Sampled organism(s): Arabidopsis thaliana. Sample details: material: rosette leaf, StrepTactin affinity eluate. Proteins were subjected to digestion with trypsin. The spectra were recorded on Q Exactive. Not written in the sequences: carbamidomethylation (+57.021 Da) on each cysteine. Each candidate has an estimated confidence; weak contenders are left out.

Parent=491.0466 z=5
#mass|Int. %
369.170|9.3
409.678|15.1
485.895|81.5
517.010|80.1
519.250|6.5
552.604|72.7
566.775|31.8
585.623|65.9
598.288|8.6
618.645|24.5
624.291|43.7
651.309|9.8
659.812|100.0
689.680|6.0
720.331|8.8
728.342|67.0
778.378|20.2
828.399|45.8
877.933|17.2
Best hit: ELGSPNVVTVHADVSKPDDCRR 90%
Modified residues: only the fixed ones
Monoisotopic mass: 2450.1972 Da
Precursor error: -0.2 ppm
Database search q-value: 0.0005
From protein: 11-beta-hydroxysteroid dehydrogenase 1A (HSD1, P0DKC5)
Residues: 93-114
Protein's organism: Arabidopsis thaliana
Precursor neutral mass: 2450.197 Da
Stretches of unproven order: E1-N6, T9-V10, V14-K16, P17-R22
Fragment assignments:
b4-H2O+ 369.170
y6++ 409.678
y12+++ 485.895
y14+++ 552.604
y9++ 566.775
y15+++ 585.623
b6+ 598.288
y16+++ 618.645
y10++ 624.291
y11++ 659.812
y12++ 728.342
y14++ 828.399
y15++ 877.933